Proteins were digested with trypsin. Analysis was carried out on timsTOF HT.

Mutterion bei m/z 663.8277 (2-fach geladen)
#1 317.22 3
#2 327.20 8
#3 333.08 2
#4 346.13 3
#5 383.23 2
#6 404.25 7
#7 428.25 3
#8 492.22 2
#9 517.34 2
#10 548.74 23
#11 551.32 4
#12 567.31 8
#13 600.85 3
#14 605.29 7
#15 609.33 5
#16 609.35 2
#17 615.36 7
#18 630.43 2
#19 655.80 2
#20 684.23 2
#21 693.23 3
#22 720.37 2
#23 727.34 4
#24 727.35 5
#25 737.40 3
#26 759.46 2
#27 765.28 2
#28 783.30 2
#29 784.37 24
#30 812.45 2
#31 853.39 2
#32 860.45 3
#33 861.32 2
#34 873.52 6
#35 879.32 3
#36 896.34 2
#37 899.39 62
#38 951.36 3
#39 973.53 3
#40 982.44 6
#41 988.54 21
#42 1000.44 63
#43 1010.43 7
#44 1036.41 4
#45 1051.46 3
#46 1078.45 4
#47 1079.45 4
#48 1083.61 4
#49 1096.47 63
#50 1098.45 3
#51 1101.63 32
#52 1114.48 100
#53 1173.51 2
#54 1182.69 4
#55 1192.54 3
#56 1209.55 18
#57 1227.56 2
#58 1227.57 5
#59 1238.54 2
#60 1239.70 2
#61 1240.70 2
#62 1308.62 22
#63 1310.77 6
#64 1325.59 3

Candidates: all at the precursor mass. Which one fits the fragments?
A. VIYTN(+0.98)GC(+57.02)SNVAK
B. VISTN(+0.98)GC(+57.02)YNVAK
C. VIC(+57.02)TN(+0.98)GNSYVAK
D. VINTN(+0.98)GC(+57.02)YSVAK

Answer D: VINTN(+0.98)GC(+57.02)YSVAK.

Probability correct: 0.99
Matched peaks: 317.22: y3 | 327.20: b3 | 404.25: y4 | 428.25: b4 | 548.74: y10-H2O++ | 567.31: y5 | 727.35: y6 | 784.37: y7 | 899.39: y8 | 982.44: y9-H2O | 1000.44: y9 | 1010.43: b9 | 1096.47: y10-H2O | 1114.48: y10 | 1209.55: y11-H2O | 1227.57: y11